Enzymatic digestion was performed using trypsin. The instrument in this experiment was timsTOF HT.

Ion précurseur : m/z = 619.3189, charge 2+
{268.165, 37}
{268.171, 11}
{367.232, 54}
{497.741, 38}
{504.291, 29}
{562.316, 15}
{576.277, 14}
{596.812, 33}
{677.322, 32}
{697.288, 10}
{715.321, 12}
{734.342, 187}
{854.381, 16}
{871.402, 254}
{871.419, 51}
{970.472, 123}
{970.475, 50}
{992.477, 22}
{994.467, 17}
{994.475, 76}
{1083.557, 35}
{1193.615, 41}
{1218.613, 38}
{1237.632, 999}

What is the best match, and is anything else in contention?
[Carbamidomethyl]-PLVHGTSNEAR
Certainty: highly likely, 85%
Other candidates: something else [less likely, 15%]

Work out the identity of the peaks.
1237.632 = precursor, 871.402 = y8, 734.342 = y7, 970.472 = y9, 367.232 = b3, 268.165 = b2, 1083.557 = y10, 677.322 = y6, 504.291 = b4, 992.477 = b9, 854.381 = y8-NH3, 576.277 = y5

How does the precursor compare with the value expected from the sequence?
Expected m/z 619.3178; deviation +1.7 ppm.